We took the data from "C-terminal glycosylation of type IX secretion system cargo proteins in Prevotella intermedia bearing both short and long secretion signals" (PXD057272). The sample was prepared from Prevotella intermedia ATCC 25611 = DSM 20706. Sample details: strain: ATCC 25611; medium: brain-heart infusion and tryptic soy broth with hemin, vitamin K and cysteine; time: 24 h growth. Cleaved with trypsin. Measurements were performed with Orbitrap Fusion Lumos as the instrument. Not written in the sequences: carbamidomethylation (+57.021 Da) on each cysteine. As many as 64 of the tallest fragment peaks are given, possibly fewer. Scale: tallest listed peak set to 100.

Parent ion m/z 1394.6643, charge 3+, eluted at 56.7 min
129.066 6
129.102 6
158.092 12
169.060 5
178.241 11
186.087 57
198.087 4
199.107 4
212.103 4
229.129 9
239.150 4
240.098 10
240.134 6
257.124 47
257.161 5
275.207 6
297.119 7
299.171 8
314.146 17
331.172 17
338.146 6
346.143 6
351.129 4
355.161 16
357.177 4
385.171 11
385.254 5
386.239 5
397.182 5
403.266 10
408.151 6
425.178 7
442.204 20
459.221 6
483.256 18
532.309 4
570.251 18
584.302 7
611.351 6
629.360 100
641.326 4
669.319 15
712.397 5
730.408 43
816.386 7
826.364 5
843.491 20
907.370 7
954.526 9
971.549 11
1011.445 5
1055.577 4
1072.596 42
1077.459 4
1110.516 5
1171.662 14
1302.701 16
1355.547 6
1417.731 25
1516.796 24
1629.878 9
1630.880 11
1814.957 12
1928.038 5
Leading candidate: NAAGQPTGEGQVFM[Oxidation]NYDNTNELGQIVDMVTQLTPEQKK - 99%
Mods: oxidation on M14; Molecular formula: C177H281N49O64S2; Calculated mass: 4180.9681 Da; Precursor mass error: +0.7 ppm; Explained intensity: 85%; Bonds covered: 22 of 37; Protein match: Biopolymer transporter ExbD (CTM46_04295, A0A2D3LJF0); Protein's organism: Prevotella intermedia; Measured neutral mass: 4180.971 Da; Residues whose order the peaks leave open: N1-A2, P6-E9, G10-Q11, F13-E21, G23-Q24
Fragment assignments: 275.207 = y2 | 403.266 = y3 | 532.309 = y4 | 629.360 = y5 | 730.408 = y6 | 843.491 = y7 | 971.549 = y8 | 1072.596 = y9 | 1171.662 = y10 | 1302.701 = y11 | 1417.731 = y12 | 1516.796 = y13 | 1629.878 = y14 | 1814.957 = y16 | 1928.038 = y17 | 186.087 = b2 | 257.124 = b3 | 314.146 = b4 | 442.204 = b5 | 826.364 = b9 | 1011.445 = b11 | 1110.516 = b12 | 129.102 = y1-H2O | 385.254 = y3-H2O | 386.239 = y3-NH3 | 611.351 = y5-H2O | 712.397 = y6-H2O | 954.526 = y8-NH3 | 1055.577 = y9-NH3 | 169.060 = b2-NH3 | 240.098 = b3-NH3 | 297.119 = b4-NH3 | 425.178 = b5-NH3 | 158.092 = a2 | 229.129 = a3 | 129.066 = AG internal | 199.107 = PT internal | 257.161 = QK internal | 299.171 = LGQ internal | 346.143 = VDM internal | 355.161 = PEQ internal | 357.177 = NEL internal | 385.171 = PTGE internal | 483.256 = PEQK internal | 570.251 = PTGEGQ internal | 1630.880 = y14 isotope